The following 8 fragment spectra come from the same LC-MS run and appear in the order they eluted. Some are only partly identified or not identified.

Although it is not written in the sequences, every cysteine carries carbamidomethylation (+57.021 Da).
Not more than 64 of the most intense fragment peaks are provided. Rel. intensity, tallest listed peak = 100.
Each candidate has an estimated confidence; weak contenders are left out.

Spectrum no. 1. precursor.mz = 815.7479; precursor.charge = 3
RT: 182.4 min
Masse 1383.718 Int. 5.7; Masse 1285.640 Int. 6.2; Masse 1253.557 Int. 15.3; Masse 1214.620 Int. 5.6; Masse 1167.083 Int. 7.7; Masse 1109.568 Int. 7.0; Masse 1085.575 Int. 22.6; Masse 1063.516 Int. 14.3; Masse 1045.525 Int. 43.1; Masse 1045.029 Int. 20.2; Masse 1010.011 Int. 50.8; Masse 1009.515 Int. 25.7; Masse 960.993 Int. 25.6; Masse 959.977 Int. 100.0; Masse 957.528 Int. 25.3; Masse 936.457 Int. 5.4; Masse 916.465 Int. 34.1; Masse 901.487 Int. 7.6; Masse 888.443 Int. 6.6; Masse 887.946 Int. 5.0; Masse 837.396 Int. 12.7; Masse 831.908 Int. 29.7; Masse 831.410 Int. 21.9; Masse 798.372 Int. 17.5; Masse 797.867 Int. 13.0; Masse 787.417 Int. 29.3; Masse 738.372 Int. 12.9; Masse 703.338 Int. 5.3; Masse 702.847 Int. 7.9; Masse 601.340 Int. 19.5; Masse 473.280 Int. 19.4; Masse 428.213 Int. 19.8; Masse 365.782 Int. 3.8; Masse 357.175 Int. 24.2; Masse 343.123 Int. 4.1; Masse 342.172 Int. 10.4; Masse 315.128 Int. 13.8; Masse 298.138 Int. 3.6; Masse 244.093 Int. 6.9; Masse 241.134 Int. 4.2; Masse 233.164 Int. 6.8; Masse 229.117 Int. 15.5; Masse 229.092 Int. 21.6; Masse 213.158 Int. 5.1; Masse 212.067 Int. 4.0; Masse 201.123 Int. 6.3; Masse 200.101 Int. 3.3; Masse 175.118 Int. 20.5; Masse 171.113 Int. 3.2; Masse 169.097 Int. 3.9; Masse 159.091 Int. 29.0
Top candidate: no confident match

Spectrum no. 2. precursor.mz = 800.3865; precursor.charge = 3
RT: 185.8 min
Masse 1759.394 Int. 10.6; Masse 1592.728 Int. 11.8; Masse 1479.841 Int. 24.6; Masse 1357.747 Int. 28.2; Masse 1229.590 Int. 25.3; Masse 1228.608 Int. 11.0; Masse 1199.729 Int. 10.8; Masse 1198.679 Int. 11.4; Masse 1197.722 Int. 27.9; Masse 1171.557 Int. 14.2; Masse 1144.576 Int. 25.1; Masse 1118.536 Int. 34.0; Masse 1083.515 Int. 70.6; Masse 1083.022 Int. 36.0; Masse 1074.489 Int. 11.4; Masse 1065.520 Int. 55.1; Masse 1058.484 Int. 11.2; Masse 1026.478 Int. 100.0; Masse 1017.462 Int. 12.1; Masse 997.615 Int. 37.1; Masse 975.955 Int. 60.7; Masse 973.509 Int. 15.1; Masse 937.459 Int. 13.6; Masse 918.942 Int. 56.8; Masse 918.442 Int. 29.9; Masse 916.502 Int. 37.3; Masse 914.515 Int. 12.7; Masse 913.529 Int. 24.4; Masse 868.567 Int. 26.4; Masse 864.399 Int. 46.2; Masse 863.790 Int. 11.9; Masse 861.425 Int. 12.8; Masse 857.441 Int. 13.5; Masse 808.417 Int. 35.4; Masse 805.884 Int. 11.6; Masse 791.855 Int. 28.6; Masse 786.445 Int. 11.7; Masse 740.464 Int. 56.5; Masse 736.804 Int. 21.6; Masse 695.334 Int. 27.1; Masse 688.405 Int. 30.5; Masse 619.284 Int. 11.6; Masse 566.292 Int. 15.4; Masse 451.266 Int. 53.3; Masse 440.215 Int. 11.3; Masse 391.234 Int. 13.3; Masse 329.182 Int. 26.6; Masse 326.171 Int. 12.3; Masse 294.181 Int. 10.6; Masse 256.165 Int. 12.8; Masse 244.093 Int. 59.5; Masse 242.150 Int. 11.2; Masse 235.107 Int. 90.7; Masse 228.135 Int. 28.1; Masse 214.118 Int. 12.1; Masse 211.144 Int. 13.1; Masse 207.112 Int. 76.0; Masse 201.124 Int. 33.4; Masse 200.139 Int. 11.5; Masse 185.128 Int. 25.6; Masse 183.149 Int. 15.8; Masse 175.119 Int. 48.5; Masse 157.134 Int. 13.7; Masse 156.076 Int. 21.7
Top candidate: no confident match

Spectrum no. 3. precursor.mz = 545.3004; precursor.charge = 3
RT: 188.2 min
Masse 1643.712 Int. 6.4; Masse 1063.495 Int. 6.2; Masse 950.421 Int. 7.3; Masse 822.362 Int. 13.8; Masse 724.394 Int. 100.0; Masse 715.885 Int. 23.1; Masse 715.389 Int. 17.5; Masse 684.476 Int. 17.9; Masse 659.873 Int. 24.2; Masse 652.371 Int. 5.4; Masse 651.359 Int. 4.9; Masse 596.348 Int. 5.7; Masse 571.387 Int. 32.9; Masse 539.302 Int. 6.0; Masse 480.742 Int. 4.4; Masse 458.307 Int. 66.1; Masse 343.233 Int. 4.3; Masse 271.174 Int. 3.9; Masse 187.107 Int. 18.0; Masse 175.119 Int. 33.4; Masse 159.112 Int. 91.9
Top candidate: SVEQLNEQLLGLLR and a sodium ion in place of a proton (+21.982 Da), position not fixed by the fragments
Estimated probability: 0.90
Assignments:
Masse 1643.712 Int. 6.4 ?; Masse 1063.495 Int. 6.2 b9; Masse 950.421 Int. 7.3 b8; Masse 822.362 Int. 13.8 b7; Masse 724.394 Int. 100.0 y12(2+); Masse 715.885 Int. 23.1 y12-17(2+); Masse 715.389 Int. 17.5 y12-18(2+); Masse 684.476 Int. 17.9 y6; Masse 659.873 Int. 24.2 y11(2+); Masse 652.371 Int. 5.4 ?; Masse 651.359 Int. 4.9 y11-17(2+); Masse 596.348 Int. 5.7 ?; Masse 571.387 Int. 32.9 y5; Masse 539.302 Int. 6.0 y9(2+); Masse 480.742 Int. 4.4 ?; Masse 458.307 Int. 66.1 y4; Masse 343.233 Int. 4.3 ?; Masse 271.174 Int. 3.9 y2-17; Masse 187.107 Int. 18.0 b2; Masse 175.119 Int. 33.4 y1; Masse 159.112 Int. 91.9 a2

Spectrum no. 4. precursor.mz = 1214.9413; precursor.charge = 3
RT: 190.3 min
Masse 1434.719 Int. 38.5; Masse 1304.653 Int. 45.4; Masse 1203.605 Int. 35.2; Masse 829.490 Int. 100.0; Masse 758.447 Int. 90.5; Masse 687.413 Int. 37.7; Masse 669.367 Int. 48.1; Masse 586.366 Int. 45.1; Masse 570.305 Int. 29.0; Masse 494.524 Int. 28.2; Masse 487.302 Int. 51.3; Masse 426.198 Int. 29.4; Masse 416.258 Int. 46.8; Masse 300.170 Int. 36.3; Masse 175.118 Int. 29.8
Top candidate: IWVGNVPVGGDAPIAVQSMTNTETCDVAATVAQIR as its M+2 isotope
Estimated probability: 0.85
Assignments:
Masse 1434.719 Int. 38.5 ?; Masse 1304.653 Int. 45.4 y12; Masse 1203.605 Int. 35.2 y11; Masse 829.490 Int. 100.0 y8; Masse 758.447 Int. 90.5 y7; Masse 687.413 Int. 37.7 y6; Masse 669.367 Int. 48.1 b6; Masse 586.366 Int. 45.1 y5; Masse 570.305 Int. 29.0 b5; Masse 494.524 Int. 28.2 ?; Masse 487.302 Int. 51.3 y4; Masse 426.198 Int. 29.4 int(PVGGD); Masse 416.258 Int. 46.8 y3; Masse 300.170 Int. 36.3 b2; Masse 175.118 Int. 29.8 y1

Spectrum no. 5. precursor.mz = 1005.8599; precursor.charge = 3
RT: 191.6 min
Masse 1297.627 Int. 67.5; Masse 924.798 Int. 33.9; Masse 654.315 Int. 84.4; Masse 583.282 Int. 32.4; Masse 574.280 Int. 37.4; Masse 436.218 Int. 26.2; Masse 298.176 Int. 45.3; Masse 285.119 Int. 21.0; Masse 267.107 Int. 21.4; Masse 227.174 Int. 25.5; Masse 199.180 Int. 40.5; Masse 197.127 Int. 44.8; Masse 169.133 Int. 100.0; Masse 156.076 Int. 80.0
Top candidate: LLPVTFEGGQVTSTDLKDFTLVAGQLEH
Estimated probability: 0.60
Assignments:
Masse 1297.627 Int. 67.5 ?; Masse 924.798 Int. 33.9 ?; Masse 654.315 Int. 84.4 y6; Masse 583.282 Int. 32.4 y5; Masse 574.280 Int. 37.4 ?; Masse 436.218 Int. 26.2 ?; Masse 298.176 Int. 45.3 int(PVT); Masse 285.119 Int. 21.0 y2; Masse 267.107 Int. 21.4 y2-18; Masse 227.174 Int. 25.5 b2; Masse 199.180 Int. 40.5 a2; Masse 197.127 Int. 44.8 int(PV); Masse 169.133 Int. 100.0 int(PV-28); Masse 156.076 Int. 80.0 y1

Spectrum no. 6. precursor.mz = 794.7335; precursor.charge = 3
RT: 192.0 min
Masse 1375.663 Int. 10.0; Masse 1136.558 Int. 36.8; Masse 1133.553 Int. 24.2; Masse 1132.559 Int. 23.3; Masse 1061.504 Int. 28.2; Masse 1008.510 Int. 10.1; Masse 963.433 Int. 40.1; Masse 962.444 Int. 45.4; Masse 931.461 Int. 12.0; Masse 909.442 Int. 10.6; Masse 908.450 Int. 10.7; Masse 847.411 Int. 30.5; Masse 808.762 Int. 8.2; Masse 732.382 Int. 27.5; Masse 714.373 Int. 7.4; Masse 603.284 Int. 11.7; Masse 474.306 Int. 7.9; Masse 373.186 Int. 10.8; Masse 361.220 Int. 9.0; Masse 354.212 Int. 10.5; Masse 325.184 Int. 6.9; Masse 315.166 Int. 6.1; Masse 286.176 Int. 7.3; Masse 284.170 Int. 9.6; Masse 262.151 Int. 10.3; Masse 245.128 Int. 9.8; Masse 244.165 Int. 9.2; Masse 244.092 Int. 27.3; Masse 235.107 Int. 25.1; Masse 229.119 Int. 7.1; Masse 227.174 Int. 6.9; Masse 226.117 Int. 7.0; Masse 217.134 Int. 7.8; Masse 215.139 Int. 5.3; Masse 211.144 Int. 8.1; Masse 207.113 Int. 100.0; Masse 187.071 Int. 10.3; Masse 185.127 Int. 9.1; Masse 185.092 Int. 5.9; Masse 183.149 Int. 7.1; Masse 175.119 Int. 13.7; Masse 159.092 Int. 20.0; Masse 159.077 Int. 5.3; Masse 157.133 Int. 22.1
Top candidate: DAGVTIDHVVEIAVDDEEIVSR as its M+1 isotope
Estimated probability: 0.99
Assignments:
Masse 1375.663 Int. 10.0 ?; Masse 1136.558 Int. 36.8 b11; Masse 1133.553 Int. 24.2 y10 M+1; Masse 1132.559 Int. 23.3 y10; Masse 1061.504 Int. 28.2 y9; Masse 1008.510 Int. 10.1 ?; Masse 963.433 Int. 40.1 ?; Masse 962.444 Int. 45.4 y8; Masse 931.461 Int. 12.0 ?; Masse 909.442 Int. 10.6 ?; Masse 908.450 Int. 10.7 b9; Masse 847.411 Int. 30.5 y7; Masse 808.762 Int. 8.2 ?; Masse 732.382 Int. 27.5 y6; Masse 714.373 Int. 7.4 y6-18; Masse 603.284 Int. 11.7 ?; Masse 474.306 Int. 7.9 y4; Masse 373.186 Int. 10.8 ?; Masse 361.220 Int. 9.0 y3; Masse 354.212 Int. 10.5 ?; Masse 325.184 Int. 6.9 ?; Masse 315.166 Int. 6.1 ?; Masse 286.176 Int. 7.3 ?; Masse 284.170 Int. 9.6 ?; Masse 262.151 Int. 10.3 y2; Masse 245.128 Int. 9.8 y2-17; Masse 244.165 Int. 9.2 ?; Masse 244.092 Int. 27.3 b3; Masse 235.107 Int. 25.1 ?; Masse 229.119 Int. 7.1 int(ID); Masse 227.174 Int. 6.9 ?; Masse 226.117 Int. 7.0 ?; Masse 217.134 Int. 7.8 ?; Masse 215.139 Int. 5.3 int(TI); Masse 211.144 Int. 8.1 ?; Masse 207.113 Int. 100.0 ?; Masse 187.071 Int. 10.3 b2; Masse 185.127 Int. 9.1 int(IA); Masse 185.092 Int. 5.9 ?; Masse 183.149 Int. 7.1 ?; Masse 175.119 Int. 13.7 y1; Masse 159.092 Int. 20.0 ?; Masse 159.077 Int. 5.3 a2; Masse 157.133 Int. 22.1 int(IA-28)

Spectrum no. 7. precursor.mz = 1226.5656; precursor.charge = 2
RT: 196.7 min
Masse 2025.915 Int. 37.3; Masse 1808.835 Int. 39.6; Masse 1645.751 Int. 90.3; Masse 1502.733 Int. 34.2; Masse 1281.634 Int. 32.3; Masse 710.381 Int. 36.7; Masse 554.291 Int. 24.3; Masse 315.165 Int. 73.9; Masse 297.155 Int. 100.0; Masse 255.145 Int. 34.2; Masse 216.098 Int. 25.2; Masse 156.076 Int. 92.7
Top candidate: VTNLTDYGCFAELEEGVEGLVH
Estimated probability: 0.90
Mass error: -4.0 ppm
Assignments:
Masse 2025.915 Int. 37.3 ?; Masse 1808.835 Int. 39.6 y16; Masse 1645.751 Int. 90.3 y15; Masse 1502.733 Int. 34.2 ?; Masse 1281.634 Int. 32.3 y12; Masse 710.381 Int. 36.7 y7; Masse 554.291 Int. 24.3 y5; Masse 315.165 Int. 73.9 b3; Masse 297.155 Int. 100.0 b3-18; Masse 255.145 Int. 34.2 y2; Masse 216.098 Int. 25.2 int(TN); Masse 156.076 Int. 92.7 y1

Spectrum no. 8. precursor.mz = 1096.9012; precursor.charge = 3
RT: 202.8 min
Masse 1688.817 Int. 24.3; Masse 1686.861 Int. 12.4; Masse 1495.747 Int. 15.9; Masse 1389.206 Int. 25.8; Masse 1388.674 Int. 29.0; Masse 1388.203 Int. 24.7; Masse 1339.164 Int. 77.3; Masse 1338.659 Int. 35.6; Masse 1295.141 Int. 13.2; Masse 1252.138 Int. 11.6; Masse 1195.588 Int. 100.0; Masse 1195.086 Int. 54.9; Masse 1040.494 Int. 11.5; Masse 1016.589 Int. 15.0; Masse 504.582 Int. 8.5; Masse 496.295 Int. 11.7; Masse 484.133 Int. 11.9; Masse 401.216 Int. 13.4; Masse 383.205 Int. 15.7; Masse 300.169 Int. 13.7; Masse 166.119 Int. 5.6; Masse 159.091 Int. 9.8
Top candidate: IWTLVSSLPVDQLQPSANEGDLSGWLTLAR with a sodium ion in place of a proton (+21.982 Da); the site is not settled
Estimated probability: 0.40
Assignments:
Masse 1688.817 Int. 24.3 ?; Masse 1686.861 Int. 12.4 ?; Masse 1495.747 Int. 15.9 ?; Masse 1389.206 Int. 25.8 ?; Masse 1388.674 Int. 29.0 ?; Masse 1388.203 Int. 24.7 y26(2+); Masse 1339.164 Int. 77.3 y25(2+) M+1; Masse 1338.659 Int. 35.6 y25(2+); Masse 1295.141 Int. 13.2 y24(2+); Masse 1252.138 Int. 11.6 ?; Masse 1195.588 Int. 100.0 y22(2+) M+1; Masse 1195.086 Int. 54.9 y22(2+); Masse 1040.494 Int. 11.5 ?; Masse 1016.589 Int. 15.0 y9; Masse 504.582 Int. 8.5 ?; Masse 496.295 Int. 11.7 b4-18; Masse 484.133 Int. 11.9 ?; Masse 401.216 Int. 13.4 b3; Masse 383.205 Int. 15.7 b3-18; Masse 300.169 Int. 13.7 b2; Masse 166.119 Int. 5.6 ?; Masse 159.091 Int. 9.8 Imm-W

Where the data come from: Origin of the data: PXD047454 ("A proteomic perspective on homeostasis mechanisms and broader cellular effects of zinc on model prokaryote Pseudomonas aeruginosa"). Species: Pseudomonas aeruginosa PAO1. Cell pellets lysed in HEPES/SDS, benzonase, DTT/iodoacetamide, magnetic bead (SP3-like) clean-up, trypsin digestion; C18 nanoLC 240-min gradient on Q Exactive, DDA top10 and DIA 24 m/z windows. Peptides were generated by digestion with trypsin. Instrument for these spectra: Q Exactive.